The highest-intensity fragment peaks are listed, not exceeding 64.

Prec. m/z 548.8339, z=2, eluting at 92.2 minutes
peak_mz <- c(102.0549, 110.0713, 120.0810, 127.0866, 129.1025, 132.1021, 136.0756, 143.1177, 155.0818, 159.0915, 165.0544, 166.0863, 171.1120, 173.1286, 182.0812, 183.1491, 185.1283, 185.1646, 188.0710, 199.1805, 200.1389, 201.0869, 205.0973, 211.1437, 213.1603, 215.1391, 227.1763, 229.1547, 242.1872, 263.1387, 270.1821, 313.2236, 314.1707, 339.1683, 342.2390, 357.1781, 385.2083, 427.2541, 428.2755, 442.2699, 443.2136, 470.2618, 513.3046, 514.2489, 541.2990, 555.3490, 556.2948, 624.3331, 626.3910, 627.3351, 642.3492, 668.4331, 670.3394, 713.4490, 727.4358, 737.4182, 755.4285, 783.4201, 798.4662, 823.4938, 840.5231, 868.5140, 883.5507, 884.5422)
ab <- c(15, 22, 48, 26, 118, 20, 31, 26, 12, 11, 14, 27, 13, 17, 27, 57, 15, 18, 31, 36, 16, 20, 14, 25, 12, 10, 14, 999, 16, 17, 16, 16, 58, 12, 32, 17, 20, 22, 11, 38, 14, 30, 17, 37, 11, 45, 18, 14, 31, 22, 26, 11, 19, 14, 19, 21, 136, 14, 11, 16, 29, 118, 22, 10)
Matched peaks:
  132.10 y(1)+ +L
  229.15 y(2)+ +P
  342.24 y(3)+ +L
  242.19 b(2)+ +IK
  313.22 b(3)+ +A
  442.27 b(4)+ +E
  555.35 b(5)+ +L
  626.39 b(6)+ +A
  755.43 b(7)+ +E
  868.51 b(8)+ +L
  211.14 y(2)-H2O+
  737.42 b(7)-H2O+
  727.44 a(7)+
  840.52 a(8)+
  185.13 int. LA
  200.14 int. KA
  201.09 int. AE
  314.17 int. AEL
  385.21 int. AELA
  427.25 int. LAEL
  443.21 int. ELAE
  102.05 Imm-E
Rank 1: IKAELAELPL (99%)
Modified residues: none
Formula: C51H89N11O15
Monoisotopic mass: 1095.6540 Da
Explained intensity: 64%
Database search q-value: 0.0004
Protein: Vacuolar protein sorting-associated protein 35 (VPS35, Q96QK1)
Location: 572-581
Observed mass: 1095.653 Da

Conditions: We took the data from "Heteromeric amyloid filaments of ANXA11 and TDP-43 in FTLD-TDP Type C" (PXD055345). The sample derives from Homo sapiens. The sample: material: prefrontal cortex, sarkosyl-insoluble filament extract; clinical group: FTLD-TDP type C; extract: sarkosyl-insoluble, chymotrypsin digest; fraction: 3. Digestion of the proteins employed chymotrypsin. Mass spectrometer Q Exactive Plus, fragmentation HCD.